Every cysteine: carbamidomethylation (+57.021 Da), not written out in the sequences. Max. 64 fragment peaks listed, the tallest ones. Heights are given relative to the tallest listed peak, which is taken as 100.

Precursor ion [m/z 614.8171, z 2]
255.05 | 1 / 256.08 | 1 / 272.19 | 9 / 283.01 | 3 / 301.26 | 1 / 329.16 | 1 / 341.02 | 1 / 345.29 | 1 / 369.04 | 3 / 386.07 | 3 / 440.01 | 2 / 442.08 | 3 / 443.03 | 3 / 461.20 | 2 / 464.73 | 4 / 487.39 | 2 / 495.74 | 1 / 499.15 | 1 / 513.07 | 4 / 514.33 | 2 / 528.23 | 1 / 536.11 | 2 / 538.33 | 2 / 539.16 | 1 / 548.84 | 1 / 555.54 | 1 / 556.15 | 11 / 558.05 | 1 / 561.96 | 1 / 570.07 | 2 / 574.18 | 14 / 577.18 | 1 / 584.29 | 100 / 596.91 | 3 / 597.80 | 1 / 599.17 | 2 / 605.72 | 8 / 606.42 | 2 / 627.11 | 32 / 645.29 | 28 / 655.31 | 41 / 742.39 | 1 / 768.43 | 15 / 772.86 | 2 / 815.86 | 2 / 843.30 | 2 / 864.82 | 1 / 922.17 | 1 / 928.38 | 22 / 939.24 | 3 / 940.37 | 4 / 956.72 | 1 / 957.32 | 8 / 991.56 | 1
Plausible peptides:
1. GGSVCLAPTNPR (prob. 99%)
Chemical formula: C50H85N17O17S; Precursor error: +13.5 ppm; Explained intensity: 86%; Cleavages seen: 7 of 11; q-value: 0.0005; Observed mass: 1227.620 Da
Assigned peaks: y(2) = 272.19, b(4)-H2O = 283.01, y(3)-NH3 = 369.04, y(3) = 386.07, b(5)-H2O = 443.03, b(5) = 461.20, y(8)++ = 464.73, y(9)++ = 514.33, b(6)-H2O = 556.15, b(6) = 574.18, y(5) = 584.29, prec-H2O++ = 605.72, b(7)-H2O = 627.11, b(7) = 645.29, y(6) = 655.31, y(7) = 768.43, b(9) = 843.30, y(8) = 928.38, b(10)-H2O = 939.24, b(10)-NH3 = 940.37, b(10) = 957.32

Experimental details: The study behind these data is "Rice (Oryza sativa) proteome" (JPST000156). This sample is of Oryza sativa origin. The protease here was trypsin. The mass spectrometer used for acquisition was LTQ Orbitrap. Expect fragment mass errors of up to 0.5 m/z.